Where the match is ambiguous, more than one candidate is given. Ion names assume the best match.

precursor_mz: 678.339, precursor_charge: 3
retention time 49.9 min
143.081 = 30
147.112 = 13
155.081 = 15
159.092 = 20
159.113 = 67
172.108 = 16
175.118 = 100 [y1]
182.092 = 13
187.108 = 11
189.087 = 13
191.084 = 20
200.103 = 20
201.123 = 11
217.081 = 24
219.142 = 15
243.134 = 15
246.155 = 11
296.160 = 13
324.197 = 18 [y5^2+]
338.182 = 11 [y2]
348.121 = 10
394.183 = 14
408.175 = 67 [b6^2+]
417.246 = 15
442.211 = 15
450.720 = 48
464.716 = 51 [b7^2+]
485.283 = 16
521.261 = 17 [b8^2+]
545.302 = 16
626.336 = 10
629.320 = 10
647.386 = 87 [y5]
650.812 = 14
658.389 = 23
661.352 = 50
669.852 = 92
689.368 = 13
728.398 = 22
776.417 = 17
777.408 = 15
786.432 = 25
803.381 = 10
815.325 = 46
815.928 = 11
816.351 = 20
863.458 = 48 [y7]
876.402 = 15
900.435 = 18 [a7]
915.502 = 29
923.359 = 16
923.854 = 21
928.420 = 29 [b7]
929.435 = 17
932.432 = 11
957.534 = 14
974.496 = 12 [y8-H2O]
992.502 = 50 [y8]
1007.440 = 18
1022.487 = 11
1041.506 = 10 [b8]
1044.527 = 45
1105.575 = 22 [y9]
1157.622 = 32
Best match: YRHDENILESEPIVYR 0.99
Elemental formula: C90H137N25O29
Calculated monoisotopic mass: 2032.0014 Da
Cleavages seen: 7 of 15
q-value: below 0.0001
Residues the ladder does not order: Y1-N6, S10-E11, P12-V14

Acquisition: The biological source of the sample is Homo sapiens. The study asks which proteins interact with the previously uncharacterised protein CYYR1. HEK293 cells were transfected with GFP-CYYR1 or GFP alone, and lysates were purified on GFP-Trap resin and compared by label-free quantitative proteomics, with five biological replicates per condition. Experimental condition: strain: HEK293; material: cell lysate; extract: GFP-Trap affinity pull-down. Proteolysis was carried out with trypsin. The instrument in this experiment was Q Exactive HF-X; ions were fragmented by HCD.